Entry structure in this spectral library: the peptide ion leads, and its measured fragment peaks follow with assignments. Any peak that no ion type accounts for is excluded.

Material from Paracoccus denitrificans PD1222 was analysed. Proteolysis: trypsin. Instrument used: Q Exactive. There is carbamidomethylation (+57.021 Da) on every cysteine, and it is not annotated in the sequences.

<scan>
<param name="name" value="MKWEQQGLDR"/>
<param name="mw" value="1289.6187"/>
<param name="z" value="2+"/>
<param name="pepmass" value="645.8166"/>
<m_z>101.071 101.108 104.053 159.091 175.119 243.116 260.143 290.146 316.128 403.229 446.224 460.251 507.736 571.288 580.298 588.305 699.343 716.368 827.404 845.413 1031.492 1159.581</m_z>
<int>420 275 2476 1028 4435 463 3448 275 425 331 1937 2455 359 299 2574 1411 455 2772 467 4204 10000 462</int>
<assignment>"imm. Q" "imm. K" "imm. M" "imm. W" "y1" "b2-NH3" "b2" "y2" "int. WE" "y3" "b3" "y4" "y8-NH3++" "y5-NH3" "y9++" "y5" "y6-NH3" "y6" "y7-H2O" "y7" "y8" "y9"</assignment>
</scan>
Certainty: 99%

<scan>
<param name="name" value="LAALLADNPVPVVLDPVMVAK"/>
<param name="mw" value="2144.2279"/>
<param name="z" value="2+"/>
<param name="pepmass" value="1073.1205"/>
<m_z>185.129 256.166 298.213 317.217 341.254 369.249 448.264 482.329 644.381 765.414 782.446 872.497 971.552 1167.682 1363.808 1477.836 1592.903 1663.916</m_z>
<int>2744 8525 1494 771 3491 7100 873 936 8979 981 931 1125 912 10000 7329 1685 1075 1052</int>
<assignment>"b2" "b3" "int. ALL" "y3" "a4" "b4" "y4" "b5" "y6" "b8-NH3" "b8" "y8" "y9" "y11" "y13" "y14" "y15" "y16"</assignment>
</scan>
Certainty: 99%

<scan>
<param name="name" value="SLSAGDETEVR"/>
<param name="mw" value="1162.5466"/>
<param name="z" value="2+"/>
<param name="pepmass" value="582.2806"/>
<m_z>86.097 131.082 159.077 173.129 175.119 183.113 201.124 216.099 270.145 274.188 288.155 331.125 341.184 403.230 473.218 504.277 615.311 633.321 748.348 805.368 876.407 945.431 963.439</m_z>
<int>1573 1581 1183 10000 1075 136 3281 204 1214 1024 812 198 330 195 164 815 167 1188 598 3208 1411 251 4233</int>
<assignment>"imm. L/I" "int. SA-CO" "int. SA" "a2" "y1" "b2-H2O" "b2" "int. SAG" "b3-H2O" "y2" "b3" "int. SAGD" "b4-H2O" "y3" "y9-H2O++" "y4" "y5-H2O" "y5" "y6" "y7" "y8" "y9-H2O" "y9"</assignment>
</scan>
Certainty: 99%

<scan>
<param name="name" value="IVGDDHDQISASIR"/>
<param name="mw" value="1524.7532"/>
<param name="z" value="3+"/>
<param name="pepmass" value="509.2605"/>
<m_z>110.072 112.087 158.093 159.077 173.129 175.119 185.165 201.123 213.160 225.098 242.150 253.094 288.203 368.120 375.236 425.142 446.272 513.770 533.305 562.279 571.284 646.390 648.305 648.796 657.308 706.840 757.423 774.449 889.476</m_z>
<int>2216 293 627 561 340 3635 10000 558 2715 284 330 1298 471 621 548 1150 965 1541 4160 329 1436 2046 321 576 5771 2314 542 2583 3279</int>
<assignment>"imm. H" "imm. R-NH3" "y1-NH3" "int. SA" "int. IS-CO" "y1" "a2" "int. IS" "b2" "int. DH-CO" "int. QI" "int. DH" "y2" "int. DDH" "y3" "int. GDDH" "y4" "y9++" "y5" "y10-H2O++" "y10++" "y6" "y12-H2O++" "y12-NH3++" "y12++" "y13++" "y7-NH3" "y7" "y8"</assignment>
</scan>
Certainty: 99%